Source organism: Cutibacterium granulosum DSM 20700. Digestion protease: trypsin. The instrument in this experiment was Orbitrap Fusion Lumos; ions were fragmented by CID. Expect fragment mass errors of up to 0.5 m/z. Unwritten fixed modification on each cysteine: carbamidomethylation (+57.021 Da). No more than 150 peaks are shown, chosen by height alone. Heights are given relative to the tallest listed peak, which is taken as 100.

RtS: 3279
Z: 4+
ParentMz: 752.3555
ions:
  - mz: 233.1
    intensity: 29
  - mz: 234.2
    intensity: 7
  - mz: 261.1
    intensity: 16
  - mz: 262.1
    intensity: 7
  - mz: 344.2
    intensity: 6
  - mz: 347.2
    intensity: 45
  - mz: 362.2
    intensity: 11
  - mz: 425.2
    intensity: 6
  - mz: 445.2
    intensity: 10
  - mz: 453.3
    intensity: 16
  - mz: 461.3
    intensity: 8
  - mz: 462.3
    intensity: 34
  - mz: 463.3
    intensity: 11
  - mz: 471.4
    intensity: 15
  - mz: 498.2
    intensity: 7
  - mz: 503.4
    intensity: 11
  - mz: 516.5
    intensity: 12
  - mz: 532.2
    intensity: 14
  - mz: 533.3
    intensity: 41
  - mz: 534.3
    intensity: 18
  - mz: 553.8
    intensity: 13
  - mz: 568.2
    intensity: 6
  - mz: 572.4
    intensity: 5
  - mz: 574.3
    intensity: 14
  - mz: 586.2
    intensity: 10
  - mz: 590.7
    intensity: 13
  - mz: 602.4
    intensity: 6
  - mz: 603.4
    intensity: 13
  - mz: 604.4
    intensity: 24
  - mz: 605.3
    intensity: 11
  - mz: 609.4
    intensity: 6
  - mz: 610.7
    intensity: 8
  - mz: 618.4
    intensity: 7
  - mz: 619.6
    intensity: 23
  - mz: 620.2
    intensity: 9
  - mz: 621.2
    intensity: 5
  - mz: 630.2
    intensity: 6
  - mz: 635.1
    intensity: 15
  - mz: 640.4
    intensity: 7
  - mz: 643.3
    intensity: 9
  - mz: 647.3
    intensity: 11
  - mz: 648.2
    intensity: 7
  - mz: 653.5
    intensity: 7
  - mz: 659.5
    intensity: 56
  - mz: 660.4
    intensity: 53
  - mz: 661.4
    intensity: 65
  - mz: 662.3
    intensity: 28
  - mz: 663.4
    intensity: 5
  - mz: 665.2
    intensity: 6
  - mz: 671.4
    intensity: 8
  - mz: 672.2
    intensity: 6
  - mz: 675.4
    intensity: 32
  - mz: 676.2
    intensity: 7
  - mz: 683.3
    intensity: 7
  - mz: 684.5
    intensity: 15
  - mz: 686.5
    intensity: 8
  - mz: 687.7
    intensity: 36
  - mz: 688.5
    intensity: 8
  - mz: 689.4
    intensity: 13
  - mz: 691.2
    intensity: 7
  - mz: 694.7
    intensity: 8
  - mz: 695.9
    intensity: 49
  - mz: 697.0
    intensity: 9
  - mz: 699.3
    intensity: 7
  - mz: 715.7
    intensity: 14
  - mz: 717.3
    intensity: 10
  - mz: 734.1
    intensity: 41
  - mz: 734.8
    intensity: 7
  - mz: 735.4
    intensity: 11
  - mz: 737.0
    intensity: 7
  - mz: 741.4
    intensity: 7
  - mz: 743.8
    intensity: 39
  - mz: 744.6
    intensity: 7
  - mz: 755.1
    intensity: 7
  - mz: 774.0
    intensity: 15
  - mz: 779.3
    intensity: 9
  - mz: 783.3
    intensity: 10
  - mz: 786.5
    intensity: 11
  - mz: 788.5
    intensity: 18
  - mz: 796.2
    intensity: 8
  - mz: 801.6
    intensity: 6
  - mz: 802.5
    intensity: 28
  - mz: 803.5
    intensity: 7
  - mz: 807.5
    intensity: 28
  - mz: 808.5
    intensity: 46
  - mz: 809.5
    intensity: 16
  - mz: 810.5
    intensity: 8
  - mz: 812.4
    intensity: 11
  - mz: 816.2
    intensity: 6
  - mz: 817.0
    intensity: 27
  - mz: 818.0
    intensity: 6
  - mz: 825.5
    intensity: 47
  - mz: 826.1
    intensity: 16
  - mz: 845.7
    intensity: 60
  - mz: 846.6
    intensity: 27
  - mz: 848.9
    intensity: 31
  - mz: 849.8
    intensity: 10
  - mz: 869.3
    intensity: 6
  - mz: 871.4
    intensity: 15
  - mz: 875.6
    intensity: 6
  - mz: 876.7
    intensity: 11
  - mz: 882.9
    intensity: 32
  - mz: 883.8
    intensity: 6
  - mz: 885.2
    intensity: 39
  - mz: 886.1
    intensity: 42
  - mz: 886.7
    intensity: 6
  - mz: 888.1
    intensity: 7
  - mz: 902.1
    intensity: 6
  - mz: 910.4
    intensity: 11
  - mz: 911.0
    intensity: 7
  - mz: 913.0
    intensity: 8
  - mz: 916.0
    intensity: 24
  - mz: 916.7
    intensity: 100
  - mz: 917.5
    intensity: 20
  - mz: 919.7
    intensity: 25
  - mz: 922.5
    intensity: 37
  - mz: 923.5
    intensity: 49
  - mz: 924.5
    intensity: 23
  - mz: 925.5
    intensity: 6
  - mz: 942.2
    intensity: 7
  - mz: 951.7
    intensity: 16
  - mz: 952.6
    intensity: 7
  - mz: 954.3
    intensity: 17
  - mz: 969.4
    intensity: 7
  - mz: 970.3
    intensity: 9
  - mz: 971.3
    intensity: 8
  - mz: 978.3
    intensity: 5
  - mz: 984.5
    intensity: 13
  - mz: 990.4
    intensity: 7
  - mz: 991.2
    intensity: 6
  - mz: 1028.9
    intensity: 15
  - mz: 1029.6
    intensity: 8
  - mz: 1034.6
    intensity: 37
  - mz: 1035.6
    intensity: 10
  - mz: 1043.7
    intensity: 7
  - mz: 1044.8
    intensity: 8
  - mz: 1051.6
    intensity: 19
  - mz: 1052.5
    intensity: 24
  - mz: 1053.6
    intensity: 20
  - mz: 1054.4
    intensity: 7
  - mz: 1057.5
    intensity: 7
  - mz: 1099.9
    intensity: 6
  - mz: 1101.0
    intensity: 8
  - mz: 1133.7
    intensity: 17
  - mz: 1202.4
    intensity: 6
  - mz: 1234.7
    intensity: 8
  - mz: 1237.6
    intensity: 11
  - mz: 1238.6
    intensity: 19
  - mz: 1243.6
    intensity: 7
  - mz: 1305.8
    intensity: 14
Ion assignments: {"347.2": "y3 +ATR", "461.3": "y4 +N", "532.2": "y5 +A", "603.4": "y6 +A", "807.5": "y8 +FG", "922.5": "y9 +D", "1051.6": "y10 +E", "1237.6": "y11 +W", "845.7": "y15^2", "951.7": "y17^2 +PN(deam)", "825.5": "y21^3", "848.9": "y22^3 +A", "261.1": "b2 +FL", "362.2": "b3 +T", "671.4": "b6 +TAH", "786.5": "b7 +D", "659.5": "b11^2", "817.0": "b14^2 +AMI", "885.2": "b15^2 +H", "695.9": "b17^3 +WE", "734.1": "b18^3 +D", "344.2": "b3-18", "445.2": "b4-18", "233.1": "a2", "643.3": "y7-17 or a6"}
Ranked matches:
1) FLTTAHDRYPN(deam)AMIHWEDFGAANATR - 0.80
2) FLTTAHDRYPNAMIHWEDFGAAN(deam)ATR - 0.10
3) FLTTAHDR(cit)YPNAMIHWEDFGAANATR - 0.10
Same sequence; the site is what is uncertain.
Neutral mass: 3005.393 Da